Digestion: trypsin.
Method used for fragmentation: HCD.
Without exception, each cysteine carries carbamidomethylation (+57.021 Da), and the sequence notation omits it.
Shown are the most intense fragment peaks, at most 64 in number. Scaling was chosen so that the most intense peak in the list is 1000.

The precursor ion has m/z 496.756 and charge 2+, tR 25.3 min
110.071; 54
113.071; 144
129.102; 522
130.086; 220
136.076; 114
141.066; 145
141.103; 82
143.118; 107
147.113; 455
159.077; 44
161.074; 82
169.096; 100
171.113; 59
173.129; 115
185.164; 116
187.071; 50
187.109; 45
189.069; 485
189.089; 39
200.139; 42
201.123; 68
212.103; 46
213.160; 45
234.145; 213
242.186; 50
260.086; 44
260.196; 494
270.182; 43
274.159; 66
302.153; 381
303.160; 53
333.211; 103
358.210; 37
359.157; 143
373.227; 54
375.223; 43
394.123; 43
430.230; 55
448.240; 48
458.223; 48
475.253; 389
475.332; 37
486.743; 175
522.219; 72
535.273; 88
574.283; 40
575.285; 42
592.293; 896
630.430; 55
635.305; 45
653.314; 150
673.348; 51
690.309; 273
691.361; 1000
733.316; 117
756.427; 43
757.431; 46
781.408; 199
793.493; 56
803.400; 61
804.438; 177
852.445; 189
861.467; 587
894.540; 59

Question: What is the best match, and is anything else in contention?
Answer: MGLQTSDIK
Estimated confidence: 0.99
Close rivals: none

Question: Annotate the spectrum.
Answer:
  147.11 y1
  260.20 y2
  375.22 y3
  691.36 y6
  804.44 y7
  861.47 y8
  189.07 b2
  302.15 b3
  733.32 b7
  129.10 y1-H2O
  130.09 y1-NH3
  242.19 y2-H2O
  673.35 y6-H2O
  161.07 a2
  274.16 a3
  143.12 int(GL-CO)
  171.11 int(GL)
  430.23 int(LQTS)

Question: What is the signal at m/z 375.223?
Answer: m/z 375.223 is identified as y3, representing the last 3 residues (DIK), charge 1+.

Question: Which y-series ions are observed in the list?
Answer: y1, y2, y3, y6, y7 and y8.